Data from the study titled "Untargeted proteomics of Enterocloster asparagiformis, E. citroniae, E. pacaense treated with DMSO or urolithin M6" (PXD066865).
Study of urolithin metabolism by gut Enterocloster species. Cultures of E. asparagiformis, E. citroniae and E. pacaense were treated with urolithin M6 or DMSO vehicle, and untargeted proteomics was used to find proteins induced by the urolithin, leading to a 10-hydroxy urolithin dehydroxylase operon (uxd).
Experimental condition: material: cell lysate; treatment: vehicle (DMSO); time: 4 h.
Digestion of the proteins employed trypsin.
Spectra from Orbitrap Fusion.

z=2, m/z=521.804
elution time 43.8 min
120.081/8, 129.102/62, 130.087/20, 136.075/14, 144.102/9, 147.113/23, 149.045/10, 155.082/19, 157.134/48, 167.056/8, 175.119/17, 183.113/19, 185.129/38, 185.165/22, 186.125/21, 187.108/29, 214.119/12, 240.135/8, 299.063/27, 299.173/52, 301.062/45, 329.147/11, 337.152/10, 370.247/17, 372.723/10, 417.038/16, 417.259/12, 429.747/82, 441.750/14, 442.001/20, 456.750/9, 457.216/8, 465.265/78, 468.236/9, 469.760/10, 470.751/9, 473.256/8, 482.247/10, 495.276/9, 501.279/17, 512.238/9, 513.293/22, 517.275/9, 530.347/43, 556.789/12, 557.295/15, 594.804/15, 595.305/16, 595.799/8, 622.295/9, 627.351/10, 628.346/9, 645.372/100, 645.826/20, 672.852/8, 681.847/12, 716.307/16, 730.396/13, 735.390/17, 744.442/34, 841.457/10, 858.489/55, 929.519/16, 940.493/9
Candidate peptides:
1. LANVDLNRK, 99%
Mods: none
Molecular formula: C44H79N15O14
Calculated monoisotopic mass: 1041.5931 Da
Bonds covered: 7 of 8
Observed mass: 1041.593 Da
Marked peaks:
y1-H2O 129.10
y1-NH3 130.09
y1 147.11
a2 157.13
b2 185.13
int(NV-CO) 186.13
int(NV) 214.12
b3 299.17
int(NVD) 329.15
y6²⁺ 372.72
y3 417.26
y7²⁺ 429.75
y8-NH3²⁺ 456.75
y8²⁺ 465.27
precursor-NH3²⁺ 513.29
y4 530.35
y5-NH3 628.35
y5 645.37
y6 744.44
y7-NH3 841.46
y7 858.49
y8 929.52